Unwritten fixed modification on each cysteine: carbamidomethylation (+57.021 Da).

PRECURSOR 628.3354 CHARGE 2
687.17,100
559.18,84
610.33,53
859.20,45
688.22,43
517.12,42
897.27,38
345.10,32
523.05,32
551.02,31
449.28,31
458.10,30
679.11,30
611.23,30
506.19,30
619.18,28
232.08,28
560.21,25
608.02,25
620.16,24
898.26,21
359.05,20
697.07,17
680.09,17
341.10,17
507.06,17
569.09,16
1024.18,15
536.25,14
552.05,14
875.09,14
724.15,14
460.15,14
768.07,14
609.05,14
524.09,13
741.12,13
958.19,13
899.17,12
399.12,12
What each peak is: 232.08 [y2+ +GR]; 345.10 [y3+ +L]; 458.10 [y4+ +L]; 559.18 [y5+ +T]; 687.17 [y7+ +GA]; 897.27 [y9+ +PI]; 449.28 [y9++]; 506.19 [y10++ +N]; 359.05 [b3+ +EDN]; 569.09 [b5+ +PI]; 697.07 [b7+ +GA]; 1024.18 [b10+ +TLL]; 341.10 [b3-H2O+]; 551.02 [b5-H2O+]; 608.02 [b6-H2O+]; 679.11 [b7-H2O+]; 619.18 [prec-H2O++]; 560.21 [y5+ 13C]; 688.22 [y7+ 13C]; 898.26 [y9+ 13C]
Interpretation: EDNPIGATLLGR (confident, 99%)
Formula: C53H90N16O19 | Theoretical neutral mass: 1254.6568 Da | Explained intensity: 61% | Bond coverage: 7 of 11 | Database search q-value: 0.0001 | Observed mass: 1254.656 Da

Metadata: For digestion, trypsin was used. Tandem mass spectra were obtained by CID. Low-resolution MS/MS; allow 0.5 m/z on fragment masses.